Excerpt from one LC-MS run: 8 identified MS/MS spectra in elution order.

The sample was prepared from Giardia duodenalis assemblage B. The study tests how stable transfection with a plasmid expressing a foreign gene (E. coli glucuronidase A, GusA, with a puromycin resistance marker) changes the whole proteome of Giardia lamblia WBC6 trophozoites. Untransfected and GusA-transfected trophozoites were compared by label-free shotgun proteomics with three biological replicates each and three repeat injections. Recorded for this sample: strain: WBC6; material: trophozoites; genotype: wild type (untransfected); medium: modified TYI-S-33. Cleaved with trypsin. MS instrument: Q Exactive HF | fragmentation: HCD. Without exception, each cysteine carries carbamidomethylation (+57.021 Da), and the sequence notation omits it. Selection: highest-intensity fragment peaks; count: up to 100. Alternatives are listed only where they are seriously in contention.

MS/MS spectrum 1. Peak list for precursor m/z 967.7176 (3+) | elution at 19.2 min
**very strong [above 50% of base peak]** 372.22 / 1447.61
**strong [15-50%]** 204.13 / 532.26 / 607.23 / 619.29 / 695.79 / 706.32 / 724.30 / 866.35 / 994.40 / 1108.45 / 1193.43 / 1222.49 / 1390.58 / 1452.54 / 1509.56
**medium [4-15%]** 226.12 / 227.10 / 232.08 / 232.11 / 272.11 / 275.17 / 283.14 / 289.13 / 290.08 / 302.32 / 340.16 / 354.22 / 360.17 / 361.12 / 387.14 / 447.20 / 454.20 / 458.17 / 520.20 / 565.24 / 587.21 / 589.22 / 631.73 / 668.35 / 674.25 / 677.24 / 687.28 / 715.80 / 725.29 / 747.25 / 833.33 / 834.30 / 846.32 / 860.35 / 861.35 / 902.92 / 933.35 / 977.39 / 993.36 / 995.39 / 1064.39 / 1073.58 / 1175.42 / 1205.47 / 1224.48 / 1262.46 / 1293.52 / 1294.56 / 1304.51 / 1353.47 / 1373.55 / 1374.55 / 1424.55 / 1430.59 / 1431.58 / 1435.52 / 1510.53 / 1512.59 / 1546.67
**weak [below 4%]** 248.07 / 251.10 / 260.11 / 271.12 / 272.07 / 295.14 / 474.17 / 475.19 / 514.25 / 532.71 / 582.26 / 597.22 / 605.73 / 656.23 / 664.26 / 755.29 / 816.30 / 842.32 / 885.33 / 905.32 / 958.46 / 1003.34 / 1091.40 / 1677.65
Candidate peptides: {"CKACSPECAECVGPANNQCSSCPAGK with an M+2 precursor": "almost certain, 99%"}
Assigned peaks: y2 (204.13), y3 (275.17), y4 (372.22), y5 (532.26), y6 (619.29), y7 (706.32), y8 (866.35), y9 (994.40), y10 (1108.45), y11 (1222.49), y12 (1293.52), y13 (1390.58), y13 2+ (695.79), y14 (1447.61), y14 2+ (724.30), y15 (1546.67), b2 (289.13), b3 (360.17), b4 (520.20), b5 (607.23), b7 (833.33), b8 (993.36), b9 (1064.39), b9 2+ (532.71), b10 (1193.43), b10 2+ (597.22), b11 (1353.47), b11 2+ (677.24), b12 (1452.54), b13 (1509.56), b13 2+ (755.29), b15 (1677.65), y4-H2O (354.22), y9-NH3 (977.39), y11-NH3 (1205.47), y13-NH3 (1373.55), y13-NH3 2+ (687.28), y14-NH3 (1430.59), y14-NH3 2+ (715.80), b2-H2O (271.12), b2-NH3 (272.11), b5-H2O (589.22), b7-NH3 (816.30), b10-H2O (1175.42), b12-NH3 (1435.52), internal GPA (226.12), internal PE (227.10), internal AC (232.08), internal CV-CO (232.11), internal CS (248.07), internal CV (260.11), internal EC-H2O (272.07), internal PAN (283.14), internal EC (290.08), internal GPAN (340.16), internal ECA (361.12), internal PEC (387.14), internal KACS (447.20), internal PECA (458.17), internal CSPE (474.17), internal PECAE (587.21), internal PECAEC (747.25), y13-NH3 13C (1374.55)

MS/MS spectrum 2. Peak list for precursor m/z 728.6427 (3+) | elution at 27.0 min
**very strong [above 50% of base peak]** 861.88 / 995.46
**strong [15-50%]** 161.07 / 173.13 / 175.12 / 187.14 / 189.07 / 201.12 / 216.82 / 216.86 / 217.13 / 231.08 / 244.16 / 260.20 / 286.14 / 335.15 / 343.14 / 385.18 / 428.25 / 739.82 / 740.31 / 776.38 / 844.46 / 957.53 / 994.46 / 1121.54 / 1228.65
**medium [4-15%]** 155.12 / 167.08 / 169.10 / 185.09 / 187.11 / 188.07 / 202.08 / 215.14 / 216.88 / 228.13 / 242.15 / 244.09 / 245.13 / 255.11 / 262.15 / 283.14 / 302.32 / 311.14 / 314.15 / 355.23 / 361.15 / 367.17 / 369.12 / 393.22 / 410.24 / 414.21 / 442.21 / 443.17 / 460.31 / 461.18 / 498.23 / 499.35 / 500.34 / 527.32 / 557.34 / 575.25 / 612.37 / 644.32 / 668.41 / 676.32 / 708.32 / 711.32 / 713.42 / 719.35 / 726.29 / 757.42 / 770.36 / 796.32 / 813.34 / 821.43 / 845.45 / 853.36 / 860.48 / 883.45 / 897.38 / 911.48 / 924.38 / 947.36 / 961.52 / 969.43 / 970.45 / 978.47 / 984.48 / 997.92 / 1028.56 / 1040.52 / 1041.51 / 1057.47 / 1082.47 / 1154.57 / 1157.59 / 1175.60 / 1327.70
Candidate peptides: {"GMGGSAPFGGGGGGMNDGRVECR with an M+1 precursor": "almost certain, 99%"}
Assigned peaks: y1 (175.12), y2 (335.15), y5 (719.35), y6 (776.38), y14 2+ (711.32), y15 2+ (739.82), y16 2+ (813.34), y17 2+ (861.88), y18 2+ (897.38), y20 2+ (969.43), y21 2+ (997.92), b2 (189.07), b6 (461.18), y17-NH3 2+ (853.36), b6-H2O (443.17), a2 (161.07), internal GGS (202.08)

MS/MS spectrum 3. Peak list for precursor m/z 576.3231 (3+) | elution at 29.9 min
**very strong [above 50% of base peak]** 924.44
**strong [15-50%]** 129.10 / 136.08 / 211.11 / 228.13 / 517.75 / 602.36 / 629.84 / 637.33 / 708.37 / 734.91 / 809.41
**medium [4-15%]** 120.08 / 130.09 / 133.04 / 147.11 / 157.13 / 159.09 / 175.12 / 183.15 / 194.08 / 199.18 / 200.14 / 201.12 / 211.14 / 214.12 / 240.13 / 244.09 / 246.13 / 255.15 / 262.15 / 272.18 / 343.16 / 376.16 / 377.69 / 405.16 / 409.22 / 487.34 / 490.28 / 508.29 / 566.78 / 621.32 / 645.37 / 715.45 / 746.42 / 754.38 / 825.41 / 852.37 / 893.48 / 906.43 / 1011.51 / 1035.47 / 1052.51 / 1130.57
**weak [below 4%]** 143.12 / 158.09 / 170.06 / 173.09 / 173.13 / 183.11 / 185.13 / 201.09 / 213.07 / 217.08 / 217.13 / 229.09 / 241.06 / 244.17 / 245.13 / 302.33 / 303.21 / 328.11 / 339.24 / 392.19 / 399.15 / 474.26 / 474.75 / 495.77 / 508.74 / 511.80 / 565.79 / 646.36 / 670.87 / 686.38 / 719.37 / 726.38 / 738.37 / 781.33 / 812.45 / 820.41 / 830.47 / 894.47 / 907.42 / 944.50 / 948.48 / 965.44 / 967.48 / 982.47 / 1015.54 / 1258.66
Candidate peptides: {"GSIPIKDANDLDAIRK with an M+1 precursor": "almost certain, 99%"}
Assigned peaks: y1 (147.11), y2 (303.21), y4 (487.34), y4 2+ (244.17), y5 (602.36), y6 (715.45), y7 (830.47), y8 (944.50), y9 (1015.54), y9 2+ (508.29), y10 (1130.57), y10 2+ (565.79), y11 (1258.66), y11 2+ (629.84), y12 2+ (686.38), y13 2+ (734.91), y13 3+ (490.28), b10 (1011.51), y1-H2O (129.10), y1-NH3 (130.09), y3-NH3 2+ (200.14), y7-H2O (812.45), y11-NH3 2+ (621.32), y13-NH3 2+ (726.38), b3-H2O (240.13)

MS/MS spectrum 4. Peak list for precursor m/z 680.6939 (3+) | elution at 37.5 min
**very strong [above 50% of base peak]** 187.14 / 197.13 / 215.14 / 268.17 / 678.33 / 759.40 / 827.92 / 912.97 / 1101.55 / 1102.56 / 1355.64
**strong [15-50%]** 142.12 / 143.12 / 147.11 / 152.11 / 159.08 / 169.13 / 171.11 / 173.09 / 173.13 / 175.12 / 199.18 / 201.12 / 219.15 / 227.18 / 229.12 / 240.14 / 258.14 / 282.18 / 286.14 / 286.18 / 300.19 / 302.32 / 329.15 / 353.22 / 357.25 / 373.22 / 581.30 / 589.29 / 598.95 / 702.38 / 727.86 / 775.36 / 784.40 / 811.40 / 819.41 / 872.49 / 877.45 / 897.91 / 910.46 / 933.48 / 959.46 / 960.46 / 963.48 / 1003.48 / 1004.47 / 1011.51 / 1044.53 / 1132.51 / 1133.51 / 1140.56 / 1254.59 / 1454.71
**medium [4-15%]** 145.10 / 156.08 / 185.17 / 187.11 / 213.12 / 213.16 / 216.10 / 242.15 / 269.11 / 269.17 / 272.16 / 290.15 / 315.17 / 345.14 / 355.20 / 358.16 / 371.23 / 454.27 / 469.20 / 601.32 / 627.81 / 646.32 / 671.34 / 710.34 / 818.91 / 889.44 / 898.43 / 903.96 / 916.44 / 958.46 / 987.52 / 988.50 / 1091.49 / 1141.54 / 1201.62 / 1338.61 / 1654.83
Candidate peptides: {"LTAVSLVTNETVTERYDK with an M+1 precursor": "almost certain, 99%"}
Assigned peaks: y1 (147.11), y4 (581.30), y5 (710.34), y6 (811.40), y7 (910.46), y8 (1011.51), y9 (1140.56), y10 (1254.59), y10 2+ (627.81), y11 (1355.64), y11 2+ (678.33), y12 (1454.71), y12 2+ (727.86), y13 2+ (784.40), y14 (1654.83), y14 2+ (827.92), y15 2+ (877.45), y16 2+ (912.97), b2 (215.14), b3 (286.18), y11-NH3 (1338.61), y14-H2O 2+ (818.91), y14-NH3 2+ (819.41), y16-H2O 2+ (903.96), b2-H2O (197.13), b3-H2O (268.17), b5-H2O (454.27), a2 (187.14), internal AV-CO (143.12), internal TA-CO (145.10), internal AV (171.11), internal TA (173.09), internal SL-CO (173.13), internal LV-CO (185.17), internal VS (187.11), internal SL (201.12), internal LV (213.16), internal TN (216.10), internal AVS-H2O (240.14), internal AVS (258.14), internal TAV (272.16), internal VSL-H2O (282.18), internal VSL (300.19), internal VTN (315.17), internal TNE (345.14), internal AVSL (371.23)

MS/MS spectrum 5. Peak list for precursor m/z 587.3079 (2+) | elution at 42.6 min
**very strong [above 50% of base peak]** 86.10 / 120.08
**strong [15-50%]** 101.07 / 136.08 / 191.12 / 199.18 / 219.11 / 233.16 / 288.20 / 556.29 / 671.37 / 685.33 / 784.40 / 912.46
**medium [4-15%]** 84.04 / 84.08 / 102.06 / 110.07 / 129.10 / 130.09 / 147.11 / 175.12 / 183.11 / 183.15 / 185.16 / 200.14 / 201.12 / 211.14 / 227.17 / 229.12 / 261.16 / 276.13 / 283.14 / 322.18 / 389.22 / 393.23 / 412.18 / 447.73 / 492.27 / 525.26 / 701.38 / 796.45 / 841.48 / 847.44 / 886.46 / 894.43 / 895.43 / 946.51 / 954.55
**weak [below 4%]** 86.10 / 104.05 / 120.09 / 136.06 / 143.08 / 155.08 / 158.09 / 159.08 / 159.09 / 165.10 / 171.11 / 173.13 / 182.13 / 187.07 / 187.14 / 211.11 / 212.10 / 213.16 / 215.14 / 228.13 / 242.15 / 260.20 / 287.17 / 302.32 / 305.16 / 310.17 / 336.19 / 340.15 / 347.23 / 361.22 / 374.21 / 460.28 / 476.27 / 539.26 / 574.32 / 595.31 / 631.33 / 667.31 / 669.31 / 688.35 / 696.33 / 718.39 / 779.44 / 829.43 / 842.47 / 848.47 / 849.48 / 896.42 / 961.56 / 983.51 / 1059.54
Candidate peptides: {"LFQVEYAFR with an M+1 precursor": "almost certain, 99%"}
Assigned peaks: y1 (175.12), y2 (322.18), y3 (393.23), y4 (556.29), y5 (685.33), y6 (784.40), y7 (912.46), b2 (261.16), b3 (389.22), y1-NH3 (158.09), y2-NH3 (305.16), y4-NH3 (539.26), y7-NH3 (895.43), y7-H2O 2+ (447.73), a2 (233.16), a3 (361.22), internal AF-CO (191.12), internal QV-CO (200.14), internal VE-CO (201.12), internal VE-H2O (211.11), internal AF (219.11), internal QV (228.13), internal VE (229.12), internal FQ (276.13), immonium E-H2O (84.04), immonium L/I (86.10), immonium Q (101.07), immonium E (102.06), immonium F (120.08), immonium Y (136.08)

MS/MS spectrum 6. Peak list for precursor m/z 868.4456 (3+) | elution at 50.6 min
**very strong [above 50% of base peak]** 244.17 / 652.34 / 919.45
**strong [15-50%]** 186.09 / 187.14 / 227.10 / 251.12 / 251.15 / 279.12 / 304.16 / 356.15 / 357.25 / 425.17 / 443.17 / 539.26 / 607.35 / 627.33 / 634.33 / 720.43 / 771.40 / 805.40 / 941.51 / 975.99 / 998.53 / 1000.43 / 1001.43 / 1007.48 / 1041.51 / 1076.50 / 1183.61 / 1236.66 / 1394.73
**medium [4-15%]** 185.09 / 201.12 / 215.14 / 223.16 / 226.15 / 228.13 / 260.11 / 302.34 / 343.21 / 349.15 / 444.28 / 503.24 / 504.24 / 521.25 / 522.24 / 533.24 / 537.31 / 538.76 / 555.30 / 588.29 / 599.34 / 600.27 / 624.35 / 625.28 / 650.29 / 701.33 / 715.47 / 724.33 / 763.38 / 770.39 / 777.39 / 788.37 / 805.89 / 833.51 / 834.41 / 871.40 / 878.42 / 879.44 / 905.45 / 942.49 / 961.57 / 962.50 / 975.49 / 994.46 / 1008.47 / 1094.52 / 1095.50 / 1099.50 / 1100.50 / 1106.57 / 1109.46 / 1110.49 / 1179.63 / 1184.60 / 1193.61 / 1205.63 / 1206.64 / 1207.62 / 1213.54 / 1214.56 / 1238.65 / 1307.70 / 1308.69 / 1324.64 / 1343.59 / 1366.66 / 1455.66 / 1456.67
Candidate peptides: {"HISNSLPEESLSAGSMQLIYSIPK with an M+2 precursor": "almost certain, 99%"}
Assigned peaks: y2 (244.17), y3 (357.25), y4 (444.28), y5 (607.35), y6 (720.43), y7 (833.51), y8 (961.57), y10 (1179.63), y11 (1236.66), y12 (1307.70), y13 (1394.73), y18 2+ (975.49), b2 (251.15), b5 (539.26), b6 (652.34), b8 (878.42), b9 (1007.48), b9 2+ (504.24), b10 (1094.52), b11 (1207.62), y2-H2O (226.15), b5-H2O (521.25), b5-NH3 (522.24), b6-H2O (634.33), b10-H2O (1076.50), b10-H2O 2+ (538.76), a2 (223.16), a6 (624.35), internal PEE (356.15), internal PEES (443.17), y18 2+ 13C (975.99)

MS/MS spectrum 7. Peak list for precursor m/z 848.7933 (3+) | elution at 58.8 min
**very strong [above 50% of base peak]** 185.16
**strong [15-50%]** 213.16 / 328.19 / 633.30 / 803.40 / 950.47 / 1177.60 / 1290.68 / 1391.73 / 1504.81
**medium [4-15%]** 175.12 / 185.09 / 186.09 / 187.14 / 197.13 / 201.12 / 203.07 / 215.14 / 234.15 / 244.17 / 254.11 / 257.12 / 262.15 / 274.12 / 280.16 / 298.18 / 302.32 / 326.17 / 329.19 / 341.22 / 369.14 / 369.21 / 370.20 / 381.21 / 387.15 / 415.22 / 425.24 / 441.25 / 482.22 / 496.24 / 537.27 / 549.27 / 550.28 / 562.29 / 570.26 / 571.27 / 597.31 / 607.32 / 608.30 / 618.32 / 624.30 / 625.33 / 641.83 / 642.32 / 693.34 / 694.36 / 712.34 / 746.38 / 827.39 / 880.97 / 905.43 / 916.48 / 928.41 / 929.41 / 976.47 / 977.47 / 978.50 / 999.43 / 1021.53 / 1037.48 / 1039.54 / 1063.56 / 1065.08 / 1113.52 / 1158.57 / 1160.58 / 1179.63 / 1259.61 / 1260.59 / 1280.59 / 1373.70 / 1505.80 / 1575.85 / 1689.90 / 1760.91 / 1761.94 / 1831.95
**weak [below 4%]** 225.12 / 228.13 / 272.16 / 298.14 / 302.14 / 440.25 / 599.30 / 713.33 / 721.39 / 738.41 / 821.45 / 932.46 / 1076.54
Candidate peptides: {"IVDSPSIAANAITINLFGLHDFSK with an M+1 precursor": "almost certain, 99%"}
Assigned peaks: y2 (234.15), y3 (381.21), y4 (496.24), y5 (633.30), y6 (746.38), y7 (803.40), y8 (950.47), y9 (1063.56), y10 (1177.60), y11 (1290.68), y12 (1391.73), y13 (1504.81), y14 (1575.85), y15 (1689.90), y16 (1760.91), y16 2+ (880.97), y17 (1831.95), y17 2+ (916.48), y20 2+ (1065.08), b2 (213.16), b3 (328.19), b4 (415.22), b6 (599.30), b11 (1039.54), y8-H2O (932.46), y10-NH3 (1160.58), y12-H2O (1373.70), b11-H2O (1021.53), a2 (185.16), internal SP (185.09), internal AN (186.09), internal IT-CO (187.14), internal IT-H2O (197.13), internal SI (201.12), internal DS (203.07), internal IT (215.14), internal IN (228.13), internal AAN (257.12), internal SIA (272.16), internal PSI-H2O (280.16), internal PSI (298.18), internal INL (341.22), internal PSIA (369.21), internal DSPS (387.15), internal PSIAA (440.25)

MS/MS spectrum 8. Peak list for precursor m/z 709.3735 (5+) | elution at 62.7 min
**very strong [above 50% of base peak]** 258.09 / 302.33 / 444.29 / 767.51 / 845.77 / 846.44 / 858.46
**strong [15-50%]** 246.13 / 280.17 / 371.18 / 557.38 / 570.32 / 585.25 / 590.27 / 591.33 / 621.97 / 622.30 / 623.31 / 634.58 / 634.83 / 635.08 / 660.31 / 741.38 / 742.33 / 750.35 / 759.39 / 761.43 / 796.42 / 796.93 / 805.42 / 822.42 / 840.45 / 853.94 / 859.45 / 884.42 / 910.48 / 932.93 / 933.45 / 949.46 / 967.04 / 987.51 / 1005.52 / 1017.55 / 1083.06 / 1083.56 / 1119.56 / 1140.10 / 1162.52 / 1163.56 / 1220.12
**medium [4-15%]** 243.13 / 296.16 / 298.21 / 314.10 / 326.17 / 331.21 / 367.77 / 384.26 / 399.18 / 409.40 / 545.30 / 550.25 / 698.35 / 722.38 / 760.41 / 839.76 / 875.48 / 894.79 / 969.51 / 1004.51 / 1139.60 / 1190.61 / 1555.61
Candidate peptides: {"EALKSETVFPCIMTILDCFHHKDPLIIGVR with an M+3 precursor": "almost certain, 99%"}
Assigned peaks: y3 (331.21), y4 (444.29), y5 (557.38), y7 (767.51), y7 2+ (384.26), y13 2+ (796.42), y14 2+ (853.94), y15 2+ (910.48), y16 2+ (967.04), y17 2+ (1017.55), y18 2+ (1083.06), y18 3+ (722.38), y19 2+ (1139.60), y21 3+ (845.77), y22 3+ (894.79), y25 3+ (1004.51), b7 (759.39), b8 (858.46), b9 (1005.52), b3-H2O (296.16), b7-H2O (741.38), b8-H2O (840.45), b9-H2O (987.51), internal DPL (326.17), internal PCI (371.18), y13 2+ 13C (796.93), y18 2+ 13C (1083.56), y19 2+ 13C (1140.10)